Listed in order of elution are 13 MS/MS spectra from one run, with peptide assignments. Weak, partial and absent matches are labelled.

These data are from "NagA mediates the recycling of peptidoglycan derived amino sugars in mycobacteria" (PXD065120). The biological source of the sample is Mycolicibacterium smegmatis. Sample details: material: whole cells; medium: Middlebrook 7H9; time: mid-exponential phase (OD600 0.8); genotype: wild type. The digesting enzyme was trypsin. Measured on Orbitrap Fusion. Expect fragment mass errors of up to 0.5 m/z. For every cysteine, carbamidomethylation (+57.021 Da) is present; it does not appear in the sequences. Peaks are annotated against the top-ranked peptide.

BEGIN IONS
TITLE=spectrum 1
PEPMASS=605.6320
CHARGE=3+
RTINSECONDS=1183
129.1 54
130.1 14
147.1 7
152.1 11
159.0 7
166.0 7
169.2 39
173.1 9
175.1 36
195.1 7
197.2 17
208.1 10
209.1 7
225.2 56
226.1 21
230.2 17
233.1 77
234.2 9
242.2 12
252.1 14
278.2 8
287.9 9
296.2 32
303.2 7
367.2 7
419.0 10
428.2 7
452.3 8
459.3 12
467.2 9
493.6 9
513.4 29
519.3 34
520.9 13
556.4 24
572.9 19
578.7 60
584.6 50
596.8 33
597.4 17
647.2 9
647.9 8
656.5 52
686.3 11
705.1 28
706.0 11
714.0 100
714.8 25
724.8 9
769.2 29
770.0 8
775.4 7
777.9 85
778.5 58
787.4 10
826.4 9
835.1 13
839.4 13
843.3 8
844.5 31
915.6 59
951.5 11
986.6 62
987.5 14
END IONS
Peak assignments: 147.1 is y1 +K; 656.5 is y6; 787.4 is y7 +M; 835.1 is b14++; 129.1 is y1-H2O; 169.2 is b2-H2O
Matches:
1. SVYDRFMEMLEPAVK (very weak, 30%)

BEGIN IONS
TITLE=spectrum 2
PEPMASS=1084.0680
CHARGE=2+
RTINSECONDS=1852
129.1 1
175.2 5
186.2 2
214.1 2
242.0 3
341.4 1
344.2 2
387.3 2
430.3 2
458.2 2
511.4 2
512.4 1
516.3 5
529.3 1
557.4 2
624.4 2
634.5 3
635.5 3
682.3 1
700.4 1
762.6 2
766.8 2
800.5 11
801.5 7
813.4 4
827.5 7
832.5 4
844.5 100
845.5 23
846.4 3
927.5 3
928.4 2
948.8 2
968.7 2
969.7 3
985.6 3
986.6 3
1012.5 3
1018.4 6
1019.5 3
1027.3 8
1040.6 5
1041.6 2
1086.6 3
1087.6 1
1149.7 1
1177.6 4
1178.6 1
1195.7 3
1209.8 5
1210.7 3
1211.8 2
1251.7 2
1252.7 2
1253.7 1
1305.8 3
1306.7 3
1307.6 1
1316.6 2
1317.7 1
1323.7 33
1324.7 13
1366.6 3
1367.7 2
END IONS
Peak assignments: 175.2 is y1 +R; 516.3 is y4 +IDI; 801.5 is y8; 1209.8 is y12; 845.5 is b9; 1305.8 is y13-NH3; 827.5 is b9-H2O; 846.4 is b9 isotope; 1210.7 is y12 isotope; 1306.7 is y13-NH3 isotope
Matches:
1. DLTAATANSIPPTIGGGNIDIR (very weak, 35%)

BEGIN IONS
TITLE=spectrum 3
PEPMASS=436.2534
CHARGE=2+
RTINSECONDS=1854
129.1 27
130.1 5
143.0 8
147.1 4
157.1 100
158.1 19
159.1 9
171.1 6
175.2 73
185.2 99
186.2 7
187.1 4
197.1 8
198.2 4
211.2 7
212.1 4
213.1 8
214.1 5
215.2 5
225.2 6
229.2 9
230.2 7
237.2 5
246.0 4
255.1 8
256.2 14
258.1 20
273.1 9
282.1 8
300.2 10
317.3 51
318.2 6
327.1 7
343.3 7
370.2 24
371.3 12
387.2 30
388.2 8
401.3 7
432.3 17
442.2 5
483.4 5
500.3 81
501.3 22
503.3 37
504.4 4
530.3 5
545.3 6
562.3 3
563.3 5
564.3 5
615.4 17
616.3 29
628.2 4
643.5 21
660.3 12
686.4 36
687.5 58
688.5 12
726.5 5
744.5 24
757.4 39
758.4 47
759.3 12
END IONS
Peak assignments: 175.2 is y1 +R; 317.3 is y3 +AA; 643.5 is y6 +NIV; 758.4 is y7 +D; 229.2 is b2 +ID; 343.3 is b3 +N; 157.1 is y1-H2O; 300.2 is y3-NH3; 211.2 is b2-H2O; 759.3 is y7 isotope
Matches:
1. IDNIVAAR (very weak, 30%)
2. GVAVVGDVR (very weak, 10%)
More than one sequence is compatible with the scan.

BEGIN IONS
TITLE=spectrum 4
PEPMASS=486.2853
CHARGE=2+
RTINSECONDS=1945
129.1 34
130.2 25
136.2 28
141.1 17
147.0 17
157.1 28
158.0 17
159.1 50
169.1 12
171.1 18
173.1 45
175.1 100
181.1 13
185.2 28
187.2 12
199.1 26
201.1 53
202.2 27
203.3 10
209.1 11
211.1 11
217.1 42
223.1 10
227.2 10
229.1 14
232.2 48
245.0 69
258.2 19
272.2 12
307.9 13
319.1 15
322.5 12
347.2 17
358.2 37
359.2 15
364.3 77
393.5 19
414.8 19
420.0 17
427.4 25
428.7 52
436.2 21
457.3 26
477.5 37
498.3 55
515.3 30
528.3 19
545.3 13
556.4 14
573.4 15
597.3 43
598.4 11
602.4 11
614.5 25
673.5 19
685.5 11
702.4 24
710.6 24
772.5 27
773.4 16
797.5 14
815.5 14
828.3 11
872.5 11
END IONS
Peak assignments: 175.1 is y1 +R; 515.3 is y4 +ALR; 258.2 is y4++; 614.5 is y5 +V; 307.9 is y5++; 364.3 is y6++ +L; 428.7 is y7++ +E; 245.0 is b2 +DE; 358.2 is b3 +L; 457.3 is b4 +V; 528.3 is b5 +A; 797.5 is b7 +LR; 157.1 is y1-H2O; 227.2 is b2-H2O; 217.1 is a2; 477.5 is precursor-H2O++
Matches:
1. DELVALRR (strong, 90%)
Mods: none
Calculated mass: 970.5560 Da
Cleavages seen: 6 of 7
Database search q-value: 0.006

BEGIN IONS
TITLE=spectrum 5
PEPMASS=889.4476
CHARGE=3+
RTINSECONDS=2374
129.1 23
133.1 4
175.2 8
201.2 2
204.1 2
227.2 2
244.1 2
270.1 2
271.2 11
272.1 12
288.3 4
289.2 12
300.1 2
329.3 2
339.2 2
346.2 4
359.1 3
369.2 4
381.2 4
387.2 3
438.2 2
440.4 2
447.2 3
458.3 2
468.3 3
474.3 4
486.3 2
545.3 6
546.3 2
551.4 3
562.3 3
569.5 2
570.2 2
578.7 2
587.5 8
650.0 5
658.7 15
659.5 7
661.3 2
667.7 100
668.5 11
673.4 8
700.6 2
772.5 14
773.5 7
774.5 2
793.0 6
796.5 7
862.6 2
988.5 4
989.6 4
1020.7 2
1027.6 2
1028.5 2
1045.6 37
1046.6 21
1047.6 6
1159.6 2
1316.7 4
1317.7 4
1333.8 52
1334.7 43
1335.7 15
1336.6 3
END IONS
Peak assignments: 204.1 is y2 +GK; 438.2 is y4 +AY; 474.3 is b4; 288.3 is b5++ +T; 1317.7 is y13-H2O; 673.4 is b6-NH3; 1159.6 is b11-H2O; 129.1 is a1 or y1-H2O; 1045.6 is b10-NH3 or y10-NH3
Matches:
1. RLGFTDSDVADPGSDALIDALVAYGK (very weak, 25%)

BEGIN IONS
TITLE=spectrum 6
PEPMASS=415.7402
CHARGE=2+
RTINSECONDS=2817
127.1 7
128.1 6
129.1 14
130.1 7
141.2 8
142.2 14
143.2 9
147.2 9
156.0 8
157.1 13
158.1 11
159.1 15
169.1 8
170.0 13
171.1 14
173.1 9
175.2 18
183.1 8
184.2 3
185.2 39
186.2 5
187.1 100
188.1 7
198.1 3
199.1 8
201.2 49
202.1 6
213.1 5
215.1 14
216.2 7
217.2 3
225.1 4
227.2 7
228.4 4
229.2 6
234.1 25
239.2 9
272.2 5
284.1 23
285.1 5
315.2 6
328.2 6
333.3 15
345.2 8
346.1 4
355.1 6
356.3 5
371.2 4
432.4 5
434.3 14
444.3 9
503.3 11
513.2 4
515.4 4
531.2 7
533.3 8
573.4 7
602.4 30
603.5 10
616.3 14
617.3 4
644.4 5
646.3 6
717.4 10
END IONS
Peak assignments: 175.2 is y1 +R; 444.3 is y4 +LVG; 531.2 is y5 +S; 646.3 is y6 +D; 717.4 is y7 +A; 185.2 is b2 +IA; 215.1 is y2-NH3; 513.2 is y5-H2O; 272.2 is a3; 157.1 is a2 or y1-H2O
Matches:
1. IADSLVGR (moderate, 80%)
2. DLSAVGIR (very weak, 10%)
More than one sequence is compatible with the scan.

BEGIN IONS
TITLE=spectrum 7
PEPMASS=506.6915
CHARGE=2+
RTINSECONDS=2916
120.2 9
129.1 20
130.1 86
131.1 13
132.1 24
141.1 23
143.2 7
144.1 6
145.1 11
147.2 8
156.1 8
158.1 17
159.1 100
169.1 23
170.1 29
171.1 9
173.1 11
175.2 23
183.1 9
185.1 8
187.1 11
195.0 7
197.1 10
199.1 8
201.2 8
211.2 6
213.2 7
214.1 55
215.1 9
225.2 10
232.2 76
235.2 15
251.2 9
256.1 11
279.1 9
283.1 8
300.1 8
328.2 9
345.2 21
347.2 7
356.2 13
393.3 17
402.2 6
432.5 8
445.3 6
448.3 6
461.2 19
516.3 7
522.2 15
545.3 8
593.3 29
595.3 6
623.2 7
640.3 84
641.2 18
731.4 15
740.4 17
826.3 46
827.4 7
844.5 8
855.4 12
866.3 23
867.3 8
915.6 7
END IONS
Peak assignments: no assignments
Matches: unassigned

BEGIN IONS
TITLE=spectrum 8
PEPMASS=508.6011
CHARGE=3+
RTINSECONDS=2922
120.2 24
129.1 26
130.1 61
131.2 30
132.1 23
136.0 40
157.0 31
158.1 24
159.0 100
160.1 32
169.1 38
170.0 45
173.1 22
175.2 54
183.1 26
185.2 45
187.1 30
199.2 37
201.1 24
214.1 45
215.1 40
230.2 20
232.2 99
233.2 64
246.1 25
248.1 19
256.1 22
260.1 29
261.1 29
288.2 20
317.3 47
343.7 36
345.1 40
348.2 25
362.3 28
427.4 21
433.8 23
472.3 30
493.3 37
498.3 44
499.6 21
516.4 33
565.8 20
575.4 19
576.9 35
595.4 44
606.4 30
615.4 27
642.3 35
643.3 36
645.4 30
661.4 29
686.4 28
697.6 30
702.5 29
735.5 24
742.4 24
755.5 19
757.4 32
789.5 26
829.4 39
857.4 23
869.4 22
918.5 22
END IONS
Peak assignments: 175.2 is y1 +R; 261.1 is y5++; 159.0 is b2 +AS; 157.0 is y1-H2O; 493.3 is b10-H2O++; 288.2 is y2-H2O or b3-H2O; 120.2 is imm F
Matches:
1. ASFSVLGDILGSAMR (weak, 55%)

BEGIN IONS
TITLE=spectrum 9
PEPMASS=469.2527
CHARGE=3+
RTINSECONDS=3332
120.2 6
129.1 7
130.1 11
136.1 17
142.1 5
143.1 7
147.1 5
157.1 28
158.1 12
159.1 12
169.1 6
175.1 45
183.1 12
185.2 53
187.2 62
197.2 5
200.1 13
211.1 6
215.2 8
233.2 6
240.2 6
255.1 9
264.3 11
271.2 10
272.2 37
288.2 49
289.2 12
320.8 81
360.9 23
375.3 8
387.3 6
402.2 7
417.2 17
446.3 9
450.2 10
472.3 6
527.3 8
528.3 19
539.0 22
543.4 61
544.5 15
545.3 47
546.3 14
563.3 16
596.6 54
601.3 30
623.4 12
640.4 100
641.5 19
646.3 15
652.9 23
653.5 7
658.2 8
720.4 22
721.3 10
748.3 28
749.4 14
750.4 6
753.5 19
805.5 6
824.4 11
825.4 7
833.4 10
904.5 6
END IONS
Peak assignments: no assignments
Matches: unidentified

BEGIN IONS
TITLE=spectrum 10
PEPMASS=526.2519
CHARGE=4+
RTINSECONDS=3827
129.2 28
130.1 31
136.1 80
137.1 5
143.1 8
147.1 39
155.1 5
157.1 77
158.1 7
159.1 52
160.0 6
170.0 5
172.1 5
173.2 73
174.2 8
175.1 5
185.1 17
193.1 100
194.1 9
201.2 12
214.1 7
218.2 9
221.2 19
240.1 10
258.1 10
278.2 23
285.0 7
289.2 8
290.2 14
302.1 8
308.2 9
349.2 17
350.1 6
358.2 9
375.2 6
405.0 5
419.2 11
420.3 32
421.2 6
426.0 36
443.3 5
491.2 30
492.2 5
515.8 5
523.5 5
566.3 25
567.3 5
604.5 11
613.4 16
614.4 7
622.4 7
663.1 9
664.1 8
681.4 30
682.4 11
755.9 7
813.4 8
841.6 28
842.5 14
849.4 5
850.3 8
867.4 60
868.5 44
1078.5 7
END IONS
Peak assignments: 147.1 is y1 +K; 218.2 is y2 +A; 201.2 is b2 +SL; 419.2 is b4 +M[Oxidation]A; 566.3 is b5 +F; 129.2 is y1-H2O; 173.2 is a2; 136.1 is imm Y; 567.3 is b5 isotope
Matches:
1. SLM[Oxidation]AFLVDAYTEDEAPNAK selected as M+1 (weak, 45%)

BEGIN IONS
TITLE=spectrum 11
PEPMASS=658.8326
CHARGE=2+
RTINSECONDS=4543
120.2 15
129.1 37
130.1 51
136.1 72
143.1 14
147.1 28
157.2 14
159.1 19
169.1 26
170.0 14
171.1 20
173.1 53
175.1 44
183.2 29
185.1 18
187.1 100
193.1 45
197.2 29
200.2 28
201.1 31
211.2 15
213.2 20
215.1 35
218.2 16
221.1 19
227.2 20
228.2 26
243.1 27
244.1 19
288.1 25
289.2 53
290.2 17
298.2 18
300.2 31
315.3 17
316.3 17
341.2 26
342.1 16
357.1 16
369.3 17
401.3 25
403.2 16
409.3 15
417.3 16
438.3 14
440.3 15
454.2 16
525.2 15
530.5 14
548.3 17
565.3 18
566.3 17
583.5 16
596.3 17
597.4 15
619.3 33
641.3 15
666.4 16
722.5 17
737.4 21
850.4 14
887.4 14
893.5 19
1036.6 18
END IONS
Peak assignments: 228.2 is b2 +QV; 341.2 is b3 +L; 454.2 is b4 +L; 583.5 is b5 +E; 187.1 is y2-H2O; 300.2 is y3-H2O; 211.2 is b2-NH3; 565.3 is b5-H2O; 666.4 is b6-H2O; 200.2 is a2
Matches:
1. QVLLETEGELEG (weak, 60%)

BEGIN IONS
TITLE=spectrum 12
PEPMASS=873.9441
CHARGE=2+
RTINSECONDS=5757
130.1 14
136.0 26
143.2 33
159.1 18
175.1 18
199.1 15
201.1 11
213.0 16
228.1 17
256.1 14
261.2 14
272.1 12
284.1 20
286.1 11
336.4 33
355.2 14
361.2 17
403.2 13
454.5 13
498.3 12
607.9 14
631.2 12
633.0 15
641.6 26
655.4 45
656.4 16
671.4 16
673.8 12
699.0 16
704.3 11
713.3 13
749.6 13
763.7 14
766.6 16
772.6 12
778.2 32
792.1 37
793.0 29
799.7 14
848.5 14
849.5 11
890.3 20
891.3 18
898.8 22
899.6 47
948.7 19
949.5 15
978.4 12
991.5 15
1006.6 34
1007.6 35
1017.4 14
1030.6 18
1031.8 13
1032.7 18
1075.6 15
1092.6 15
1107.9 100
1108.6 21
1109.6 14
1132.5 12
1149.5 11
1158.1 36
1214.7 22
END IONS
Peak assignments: no assignments
Matches: no peptide assigned

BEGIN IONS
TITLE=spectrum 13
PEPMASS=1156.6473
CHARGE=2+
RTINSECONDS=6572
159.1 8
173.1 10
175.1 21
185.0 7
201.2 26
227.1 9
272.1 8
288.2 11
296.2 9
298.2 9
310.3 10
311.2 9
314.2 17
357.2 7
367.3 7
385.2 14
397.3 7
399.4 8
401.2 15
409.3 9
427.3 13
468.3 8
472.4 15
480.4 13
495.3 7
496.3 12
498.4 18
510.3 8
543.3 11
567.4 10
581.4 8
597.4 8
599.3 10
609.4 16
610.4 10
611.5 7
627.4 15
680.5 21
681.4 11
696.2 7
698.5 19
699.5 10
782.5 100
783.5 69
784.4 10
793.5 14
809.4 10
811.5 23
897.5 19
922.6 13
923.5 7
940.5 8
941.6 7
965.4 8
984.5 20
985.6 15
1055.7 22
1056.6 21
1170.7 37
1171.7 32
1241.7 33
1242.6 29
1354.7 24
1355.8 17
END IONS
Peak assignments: 175.1 is y1 +R; 498.4 is y4 +DAH; 597.4 is y5 +V; 809.4 is y7 +LV; 922.6 is y8 +L; 468.3 is b4; 581.4 is b5 +L; 627.4 is b12++; 923.5 is y8 isotope
Matches:
1. [Acetyl]-RLGVLDVGSNTVHLLVVDAHR (weak, 60%)